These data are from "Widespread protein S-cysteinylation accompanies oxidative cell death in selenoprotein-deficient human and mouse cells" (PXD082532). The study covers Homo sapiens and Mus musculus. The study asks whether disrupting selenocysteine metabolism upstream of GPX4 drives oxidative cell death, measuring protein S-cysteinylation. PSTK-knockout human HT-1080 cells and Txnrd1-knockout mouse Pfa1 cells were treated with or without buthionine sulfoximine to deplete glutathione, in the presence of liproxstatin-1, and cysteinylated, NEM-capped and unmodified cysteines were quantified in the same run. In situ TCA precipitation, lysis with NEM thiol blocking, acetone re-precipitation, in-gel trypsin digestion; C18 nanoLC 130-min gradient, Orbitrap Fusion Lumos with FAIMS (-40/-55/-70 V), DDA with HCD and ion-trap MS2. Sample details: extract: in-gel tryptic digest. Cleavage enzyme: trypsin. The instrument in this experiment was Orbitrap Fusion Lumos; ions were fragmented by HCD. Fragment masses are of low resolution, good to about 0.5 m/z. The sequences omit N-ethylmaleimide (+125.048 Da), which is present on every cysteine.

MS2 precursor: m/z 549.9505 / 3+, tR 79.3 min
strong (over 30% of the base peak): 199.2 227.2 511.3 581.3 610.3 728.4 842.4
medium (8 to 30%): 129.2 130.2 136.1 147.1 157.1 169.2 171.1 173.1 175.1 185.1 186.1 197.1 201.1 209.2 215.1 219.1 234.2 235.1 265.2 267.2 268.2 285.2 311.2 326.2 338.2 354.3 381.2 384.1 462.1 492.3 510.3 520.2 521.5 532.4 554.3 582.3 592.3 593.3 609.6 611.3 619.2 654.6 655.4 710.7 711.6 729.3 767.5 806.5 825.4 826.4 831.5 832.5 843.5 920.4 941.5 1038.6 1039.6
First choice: [Acetyl]-KNPEVPVNFAEFSK
Confidence: 0.90
Not ruled out: none
Modifications: acetylation on the N-terminus | Chemical formula: C76H114N18O23 | Theoretical neutral mass: 1646.8304 Da | Precursor mass error: -0.5 ppm | Backbone bonds with an ion: 12 of 13 | Measured neutral mass: 1646.830 Da
Ions assigned: b5 610.3 | y7 842.4 | b4 511.3 | y5 581.3 | y6 728.4 | y7 iso1 843.5 | b5-H2O 592.3 | y2 234.2 | b2-H2O 267.2 | b5 iso1 611.3 | y3 381.2 | y4 510.3 | a3 or b6^2+ 354.3 | y9^2+ 520.2 | y7-NH3 825.4 | y8 941.5 | b2 285.2 | y1 147.1 | y9 1038.6 | y6 iso1 729.3 | b1 171.1 | y1-NH3 130.2 | b8 920.4 | y4-H2O 492.3 | b7 806.5 | y9 iso1 1039.6 | y7-NH3 iso1 826.4